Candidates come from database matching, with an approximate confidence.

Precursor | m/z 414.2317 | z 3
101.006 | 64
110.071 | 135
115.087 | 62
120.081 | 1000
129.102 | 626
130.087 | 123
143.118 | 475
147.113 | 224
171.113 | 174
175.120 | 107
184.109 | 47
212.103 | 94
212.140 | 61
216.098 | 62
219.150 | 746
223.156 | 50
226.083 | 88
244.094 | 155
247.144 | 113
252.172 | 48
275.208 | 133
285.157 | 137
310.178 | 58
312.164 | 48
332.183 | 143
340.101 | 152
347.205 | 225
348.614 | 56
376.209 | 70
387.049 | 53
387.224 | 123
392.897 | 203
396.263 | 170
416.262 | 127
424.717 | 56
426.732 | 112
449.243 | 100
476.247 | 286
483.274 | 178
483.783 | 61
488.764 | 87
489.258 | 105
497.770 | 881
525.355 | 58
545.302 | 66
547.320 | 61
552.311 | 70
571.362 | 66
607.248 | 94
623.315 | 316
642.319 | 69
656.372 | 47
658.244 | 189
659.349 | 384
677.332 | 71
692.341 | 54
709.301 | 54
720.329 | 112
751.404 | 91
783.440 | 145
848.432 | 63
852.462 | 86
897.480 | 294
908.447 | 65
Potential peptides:
* M[+15.9949]KLTKFETAR, near certain
Modified residues: oxidation on M1; Monoisotopic mass: 1239.6645 Da; Bond coverage: 8 of 9; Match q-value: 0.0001
Assignments:
* 120.081 = imm F
* 175.120 = y1
* 212.140 = b2-CH4SO
* 312.164 = y5++
* 347.205 = y3
* 376.209 = y6++
* 392.897 = parent-CH4SO+++
* 426.732 = y7++
* 476.247 = y4
* 483.274 = y8++
* 489.258 = b8-H2O++
* 547.320 = y9++
* 623.315 = y5
* 751.404 = y6
* 852.462 = y7

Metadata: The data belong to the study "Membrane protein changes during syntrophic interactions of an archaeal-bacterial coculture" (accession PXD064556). The study's record names Nitratidesulfovibrio vulgaris str. Hildenborough and Methanococcus maripaludis S2. Sample details: treatment: monoculture; material: whole cells; medium: CCMA medium, anaerobic, 37 °C; time: stationary phase. The digesting enzyme was trypsin. Spectra were acquired by HCD fragmentation; the instrument was Orbitrap Exploris 480.